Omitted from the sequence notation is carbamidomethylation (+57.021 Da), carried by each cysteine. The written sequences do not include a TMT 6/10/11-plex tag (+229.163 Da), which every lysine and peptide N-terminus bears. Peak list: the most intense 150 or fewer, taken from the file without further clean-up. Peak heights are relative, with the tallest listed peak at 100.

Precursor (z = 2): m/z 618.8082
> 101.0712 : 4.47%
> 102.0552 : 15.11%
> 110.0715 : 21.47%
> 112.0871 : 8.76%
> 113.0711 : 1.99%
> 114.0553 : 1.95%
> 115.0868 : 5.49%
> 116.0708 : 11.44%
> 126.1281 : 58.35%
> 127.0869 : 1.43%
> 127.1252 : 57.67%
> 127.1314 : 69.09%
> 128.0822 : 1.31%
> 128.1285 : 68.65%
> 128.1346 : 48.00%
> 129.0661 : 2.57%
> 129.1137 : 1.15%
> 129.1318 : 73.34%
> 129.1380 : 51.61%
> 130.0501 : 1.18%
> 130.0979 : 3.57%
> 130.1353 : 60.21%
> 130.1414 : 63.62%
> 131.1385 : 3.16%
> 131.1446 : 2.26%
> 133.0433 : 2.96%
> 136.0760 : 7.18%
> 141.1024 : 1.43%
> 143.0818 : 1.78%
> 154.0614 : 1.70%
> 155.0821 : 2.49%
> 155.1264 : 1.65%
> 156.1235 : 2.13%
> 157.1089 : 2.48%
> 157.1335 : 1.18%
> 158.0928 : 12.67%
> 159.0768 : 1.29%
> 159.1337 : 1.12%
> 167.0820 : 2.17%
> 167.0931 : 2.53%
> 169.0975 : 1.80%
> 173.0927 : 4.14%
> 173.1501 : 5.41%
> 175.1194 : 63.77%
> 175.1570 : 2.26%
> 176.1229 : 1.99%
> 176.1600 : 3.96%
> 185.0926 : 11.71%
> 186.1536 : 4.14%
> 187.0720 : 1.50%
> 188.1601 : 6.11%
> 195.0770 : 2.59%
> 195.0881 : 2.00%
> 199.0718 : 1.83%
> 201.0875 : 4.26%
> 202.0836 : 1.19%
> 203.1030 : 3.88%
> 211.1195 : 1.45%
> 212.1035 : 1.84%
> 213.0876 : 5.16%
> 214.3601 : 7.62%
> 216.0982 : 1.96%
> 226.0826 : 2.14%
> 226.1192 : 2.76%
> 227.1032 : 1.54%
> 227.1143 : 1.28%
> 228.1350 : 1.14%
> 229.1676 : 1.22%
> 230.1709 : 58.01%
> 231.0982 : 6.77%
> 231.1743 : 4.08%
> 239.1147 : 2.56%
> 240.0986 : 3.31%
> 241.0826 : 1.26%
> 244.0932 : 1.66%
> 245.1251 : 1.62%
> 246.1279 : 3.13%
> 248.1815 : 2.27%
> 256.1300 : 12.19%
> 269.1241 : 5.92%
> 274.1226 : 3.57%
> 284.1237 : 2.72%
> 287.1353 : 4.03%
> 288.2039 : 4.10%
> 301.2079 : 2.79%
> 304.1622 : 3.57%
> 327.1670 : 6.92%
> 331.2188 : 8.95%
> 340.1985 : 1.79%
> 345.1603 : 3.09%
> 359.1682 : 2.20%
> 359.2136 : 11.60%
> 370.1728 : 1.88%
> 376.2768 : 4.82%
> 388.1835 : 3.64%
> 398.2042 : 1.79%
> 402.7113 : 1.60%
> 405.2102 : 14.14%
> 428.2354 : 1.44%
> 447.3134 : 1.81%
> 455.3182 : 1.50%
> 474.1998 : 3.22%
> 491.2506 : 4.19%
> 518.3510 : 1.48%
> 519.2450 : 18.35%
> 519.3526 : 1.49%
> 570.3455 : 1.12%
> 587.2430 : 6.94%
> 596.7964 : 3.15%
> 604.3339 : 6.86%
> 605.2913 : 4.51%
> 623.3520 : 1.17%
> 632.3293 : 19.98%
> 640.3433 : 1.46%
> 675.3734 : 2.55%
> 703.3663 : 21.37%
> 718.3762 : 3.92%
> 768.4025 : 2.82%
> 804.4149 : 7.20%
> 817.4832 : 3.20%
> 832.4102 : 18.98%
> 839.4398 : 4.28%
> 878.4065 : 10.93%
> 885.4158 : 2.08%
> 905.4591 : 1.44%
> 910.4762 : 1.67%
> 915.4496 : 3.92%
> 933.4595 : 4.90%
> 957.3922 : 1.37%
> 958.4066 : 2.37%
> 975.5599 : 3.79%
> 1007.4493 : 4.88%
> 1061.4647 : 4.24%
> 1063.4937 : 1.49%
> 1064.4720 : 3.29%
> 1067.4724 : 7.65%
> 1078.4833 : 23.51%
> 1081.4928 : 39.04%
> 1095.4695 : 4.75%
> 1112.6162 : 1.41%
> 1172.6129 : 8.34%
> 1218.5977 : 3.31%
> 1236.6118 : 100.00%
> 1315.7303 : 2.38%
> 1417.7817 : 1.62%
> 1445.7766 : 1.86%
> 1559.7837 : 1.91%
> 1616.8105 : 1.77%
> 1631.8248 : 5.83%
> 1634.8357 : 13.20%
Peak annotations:
- y1 +R, 175.1194
- y2 +E, 304.1622
- y3 +T, 405.2102
- y5 +AE, 605.2913
- y6 +L, 718.3762
- y7 +C, 878.4065
- b1 +E, 359.2136
- b2 +C, 519.2450
- b3 +L, 632.3293
- b4 +A, 703.3663
- b5 +E, 832.4102
- b6 +T, 933.4595
- y1-H2O, 157.1089
- y1-NH3, 158.0928
- y2-NH3, 287.1353
- y3-NH3, 388.1835
- b6-H2O, 915.4496
- a1, 331.2188
- a2, 491.2506
- a3, 604.3339
- a4, 675.3734
- a5, 804.4149
- a6, 905.4591
- precursor, 1236.6118
- int(CLA), 345.1603
- int(CLAE), 474.1998
- immonium E, 102.0552
- immonium R-NH3, 112.0871
- immonium R, 129.1137
- immonium C(cam), 133.0433
- cleaved tag, 230.1709
- tag reporter, 126.1281
- tag reporter, 127.1252
- tag reporter, 127.1314
- tag reporter, 128.1285
- tag reporter, 128.1346
- tag reporter, 129.1318
- tag reporter, 129.1380
- tag reporter, 130.1353
- tag reporter, 130.1414
- tag reporter, 131.1385
- tag reporter, 131.1446
- y1 isotope, 176.1229
- cleaved tag isotope, 231.1743
ID: ECLAETER - confident
Modifications: only the fixed ones | Elemental formula: C47[13C]4H86N13[15N]O19S | Mass error: -0.0 ppm | Share of listed intensity explained: 71% | Measured neutral mass: 1235.602 Da | Residues whose order the peaks leave open: none

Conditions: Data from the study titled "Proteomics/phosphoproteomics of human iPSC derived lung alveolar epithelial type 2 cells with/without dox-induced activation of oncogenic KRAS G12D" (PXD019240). The origin of the sample is Homo sapiens. Experimental condition: strain: iPSC line with NKX2-1 GFP and SFTPC tdTomato reporters; material: iPSC-derived alveolar epithelial type 2 cells; genotype: doxycycline-inducible KRAS G12D in AAVS1; extract: whole proteome; tmt mix: doxycycline vs vehicle. Digested with trypsin. Instrument for these spectra: Q Exactive HF-X. The software merged each recognised isotope cluster into one peak at charge 1.